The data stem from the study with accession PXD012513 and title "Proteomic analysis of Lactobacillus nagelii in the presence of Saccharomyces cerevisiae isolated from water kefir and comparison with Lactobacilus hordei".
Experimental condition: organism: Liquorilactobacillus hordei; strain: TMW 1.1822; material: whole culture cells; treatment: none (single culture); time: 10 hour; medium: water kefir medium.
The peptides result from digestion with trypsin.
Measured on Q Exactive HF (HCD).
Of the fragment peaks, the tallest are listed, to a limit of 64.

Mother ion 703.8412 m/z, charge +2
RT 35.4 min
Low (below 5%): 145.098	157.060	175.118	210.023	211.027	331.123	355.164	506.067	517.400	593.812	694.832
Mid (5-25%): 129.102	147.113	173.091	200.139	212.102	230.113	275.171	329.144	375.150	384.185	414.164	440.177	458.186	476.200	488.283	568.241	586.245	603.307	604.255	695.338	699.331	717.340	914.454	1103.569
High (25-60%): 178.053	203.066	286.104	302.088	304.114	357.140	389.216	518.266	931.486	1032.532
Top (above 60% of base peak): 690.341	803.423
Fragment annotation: 129.102 -> y1-H2O, 145.098 -> TA-CO internal, 147.113 -> y1, 173.091 -> TA internal, 203.066 -> b2, 212.102 -> TQ-H2O internal, 230.113 -> TQ internal, 275.171 -> y2, 286.104 -> b3-H2O, 304.114 -> b3, 329.144 -> DVN internal, 357.140 -> b4-H2O, 375.150 -> b4, 389.216 -> y3, 458.186 -> b5-H2O, 476.200 -> b5, 488.283 -> y4, 586.245 -> b6-H2O, 593.812 -> y11-H2O^2, 603.307 -> y5, 604.255 -> b6, 690.341 -> y6, 694.832 -> prec-H2O^2, 695.338 -> prec-H2O^2 13C, 699.331 -> b7-H2O, 717.340 -> b7, 803.423 -> y7, 914.454 -> y8-NH3, 931.486 -> y8, 1032.532 -> y9, 1103.569 -> y10
Likeliest peptide: SDTATQISDVNQK
Confidence: almost certain, 99%
Molecular formula: C56H95N17O25
Calculated monoisotopic mass: 1405.6685 Da
Mass error: -0.5 ppm
Intensity explained: 79%
Protein match: NlpC/P60 domain-containing protein (BSQ49_02730, A0A3S6QSG0)
Organism: Liquorilactobacillus hordei
Cleavage: one end was not made by the enzyme
Stretches of unproven order: S1-D2